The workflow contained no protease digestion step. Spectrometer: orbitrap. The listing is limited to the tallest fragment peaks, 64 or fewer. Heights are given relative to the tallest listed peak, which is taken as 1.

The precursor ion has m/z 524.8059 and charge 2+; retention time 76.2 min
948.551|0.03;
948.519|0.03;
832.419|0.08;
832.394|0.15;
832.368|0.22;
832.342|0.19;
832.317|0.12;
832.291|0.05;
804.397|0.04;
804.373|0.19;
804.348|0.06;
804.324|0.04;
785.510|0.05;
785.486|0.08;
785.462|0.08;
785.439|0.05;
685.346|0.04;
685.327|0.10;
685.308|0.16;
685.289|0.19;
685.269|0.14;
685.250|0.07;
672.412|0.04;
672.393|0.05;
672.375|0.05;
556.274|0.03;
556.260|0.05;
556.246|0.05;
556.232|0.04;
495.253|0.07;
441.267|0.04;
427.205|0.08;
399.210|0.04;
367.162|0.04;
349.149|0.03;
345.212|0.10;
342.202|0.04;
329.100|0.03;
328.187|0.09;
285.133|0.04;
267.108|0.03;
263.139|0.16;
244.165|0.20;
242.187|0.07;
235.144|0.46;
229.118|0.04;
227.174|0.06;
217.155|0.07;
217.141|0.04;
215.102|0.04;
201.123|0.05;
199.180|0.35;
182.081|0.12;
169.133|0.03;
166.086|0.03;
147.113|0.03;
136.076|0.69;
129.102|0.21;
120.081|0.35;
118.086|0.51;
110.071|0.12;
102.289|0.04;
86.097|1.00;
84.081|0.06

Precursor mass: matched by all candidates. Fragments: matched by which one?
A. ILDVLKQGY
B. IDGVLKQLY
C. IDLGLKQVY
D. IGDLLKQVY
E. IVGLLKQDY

Candidate A. Matched b and y ions per candidate: 6 for A, 2 for B, 3 for C, 1 for D and 1 for E.

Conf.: probable, 95%
Peak labels: 86.10 [immonium L/I] | 136.08 [immonium Y] | 199.18 [a2+] | 182.08 [y1+] | 328.19 [internal LDV] | 495.25 [y4+] | 84.08 [immonium K-NH3] | 227.17 [b2+] | 342.20 [b3+] | 367.16 [y3+] | 441.27 [b4+] | 349.15 [y3-H2O+]